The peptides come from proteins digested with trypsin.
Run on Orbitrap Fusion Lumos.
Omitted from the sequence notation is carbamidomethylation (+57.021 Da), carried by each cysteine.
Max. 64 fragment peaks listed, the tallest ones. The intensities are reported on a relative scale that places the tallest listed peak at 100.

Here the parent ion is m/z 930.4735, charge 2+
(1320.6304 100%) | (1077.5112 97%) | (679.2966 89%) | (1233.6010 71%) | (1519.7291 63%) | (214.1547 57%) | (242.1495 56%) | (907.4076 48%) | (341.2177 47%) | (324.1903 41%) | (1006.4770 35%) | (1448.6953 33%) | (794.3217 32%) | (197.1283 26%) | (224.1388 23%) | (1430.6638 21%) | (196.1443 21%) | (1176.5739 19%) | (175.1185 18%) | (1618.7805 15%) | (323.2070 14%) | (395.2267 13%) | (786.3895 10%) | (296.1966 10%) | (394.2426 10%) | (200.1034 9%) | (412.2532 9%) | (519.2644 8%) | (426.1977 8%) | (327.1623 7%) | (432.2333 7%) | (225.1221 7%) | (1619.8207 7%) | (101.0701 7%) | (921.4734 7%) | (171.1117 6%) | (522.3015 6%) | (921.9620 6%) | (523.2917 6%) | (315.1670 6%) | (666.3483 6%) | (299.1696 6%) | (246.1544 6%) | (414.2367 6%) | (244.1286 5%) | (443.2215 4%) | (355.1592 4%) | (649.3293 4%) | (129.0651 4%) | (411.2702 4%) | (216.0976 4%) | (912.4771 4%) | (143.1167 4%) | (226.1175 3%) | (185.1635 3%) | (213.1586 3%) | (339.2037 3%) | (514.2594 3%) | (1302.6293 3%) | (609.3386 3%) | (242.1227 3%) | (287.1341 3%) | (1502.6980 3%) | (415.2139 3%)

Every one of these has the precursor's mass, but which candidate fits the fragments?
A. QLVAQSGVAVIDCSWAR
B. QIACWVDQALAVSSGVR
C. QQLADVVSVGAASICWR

Answer: A

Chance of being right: 0.99
Ion assignments: 101.0701 (a1); 143.1167 (internal-VA-CO); 171.1117 (internal-VA); 175.1185 (y1); 185.1635 (internal-LV-CO); 200.1034 (internal-AQ); 213.1586 (internal-LV); 214.1547 (a2); 216.0976 (internal-QS); 224.1388 (b2-H2O); 225.1221 (b2-NH3); 226.1175 (internal-SGV-H2O); 242.1495 (b2); 244.1286 (internal-SGV); 246.1544 (y2); 287.1341 (internal-AQS); 299.1696 (internal-VAQ); 315.1670 (internal-SGVA); 323.2070 (b3-H2O); 324.1903 (b3-NH3); 341.2177 (b3); 394.2426 (b4-H2O); 395.2267 (b4-NH3); 412.2532 (b4); 432.2333 (y3); 519.2644 (y4); 522.3015 (b5-H2O); 523.2917 (b5-NH3); 609.3386 (b6-H2O); 666.3483 (b7-H2O); 679.2966 (y5); 794.3217 (y6); 907.4076 (y7); 921.4734 (prec-H2O++); 921.9620 (prec-NH3++); 1006.4770 (y8); 1077.5112 (y9); 1176.5739 (y10); 1233.6010 (y11); 1302.6293 (y12-H2O); 1320.6304 (y12); 1448.6953 (y13); 1502.6980 (y14-NH3); 1519.7291 (y14); 1618.7805 (y15)